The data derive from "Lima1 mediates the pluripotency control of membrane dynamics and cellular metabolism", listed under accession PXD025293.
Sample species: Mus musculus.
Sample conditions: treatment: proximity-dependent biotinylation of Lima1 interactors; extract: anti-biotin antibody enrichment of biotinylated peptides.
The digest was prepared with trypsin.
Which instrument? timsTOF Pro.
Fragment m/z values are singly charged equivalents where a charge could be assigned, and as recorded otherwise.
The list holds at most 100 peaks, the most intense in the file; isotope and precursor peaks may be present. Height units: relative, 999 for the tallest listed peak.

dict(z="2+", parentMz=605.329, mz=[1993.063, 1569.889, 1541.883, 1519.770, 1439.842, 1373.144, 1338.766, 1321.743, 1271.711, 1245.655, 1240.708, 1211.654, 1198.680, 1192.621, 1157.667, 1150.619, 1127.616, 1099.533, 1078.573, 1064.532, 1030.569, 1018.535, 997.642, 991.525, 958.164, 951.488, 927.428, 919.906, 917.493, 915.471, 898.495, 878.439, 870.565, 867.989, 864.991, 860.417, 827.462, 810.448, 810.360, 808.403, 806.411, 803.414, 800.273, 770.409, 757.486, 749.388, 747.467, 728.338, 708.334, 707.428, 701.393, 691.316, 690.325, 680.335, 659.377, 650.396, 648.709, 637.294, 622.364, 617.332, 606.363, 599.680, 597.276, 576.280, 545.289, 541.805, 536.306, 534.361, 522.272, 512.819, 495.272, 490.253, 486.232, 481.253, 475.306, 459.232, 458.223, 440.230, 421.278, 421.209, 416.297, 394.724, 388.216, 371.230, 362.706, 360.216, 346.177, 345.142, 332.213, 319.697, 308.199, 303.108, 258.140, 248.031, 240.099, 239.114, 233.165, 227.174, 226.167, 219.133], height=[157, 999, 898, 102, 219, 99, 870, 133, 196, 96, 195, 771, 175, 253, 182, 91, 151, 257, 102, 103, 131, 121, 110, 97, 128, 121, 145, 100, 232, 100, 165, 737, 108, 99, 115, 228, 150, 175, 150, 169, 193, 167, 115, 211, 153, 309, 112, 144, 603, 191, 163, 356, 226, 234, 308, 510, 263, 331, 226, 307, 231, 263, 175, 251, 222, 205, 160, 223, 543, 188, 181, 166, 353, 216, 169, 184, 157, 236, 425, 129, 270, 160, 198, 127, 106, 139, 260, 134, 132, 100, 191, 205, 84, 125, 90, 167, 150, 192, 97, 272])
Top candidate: YSLWSAIGLSI [0.80]
Precursor neutral mass: 1208.643 Da
Labelled peaks: y2 219.13, y3 332.21, b3-H2O 346.18, y4-H2O 371.23, b5 637.29, a6 680.34, b6-H2O 690.33, b6 708.33, b7-H2O 803.41, b8-H2O 860.42, b8 878.44, b9 991.53